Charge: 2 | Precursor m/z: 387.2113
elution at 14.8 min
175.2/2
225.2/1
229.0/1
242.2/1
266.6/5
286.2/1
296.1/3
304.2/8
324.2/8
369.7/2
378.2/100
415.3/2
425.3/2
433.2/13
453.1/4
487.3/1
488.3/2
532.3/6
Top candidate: GAVLEER
Est. probability: 0.75
Not ruled out: GALVEER (confidence 0.20)
The peaks leave doubt about the order of one residue pair.
Precursor neutral mass: 772.408 Da
Annotated peaks (top candidate): y2 304.2 | y3 433.2 | b4-17 324.2 | prec-18^2+ 378.2

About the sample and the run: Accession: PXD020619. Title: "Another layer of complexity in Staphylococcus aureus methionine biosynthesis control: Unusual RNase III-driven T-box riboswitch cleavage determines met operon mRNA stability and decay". Organism of origin: Staphylococcus aureus subsp. aureus str. Newman. The sample: strain: Newman; material: cells; medium: chemically defined medium without methionine; treatment: methionine addition after methionine deprivation; dose: 10 mM methionine; time: 240 min after methionine addition; method: Orbitrap Elite, label-free. The enzyme used for digestion was trypsin. Note that fragmentation was by CID. Fragment m/z values are accurate only to about 0.5.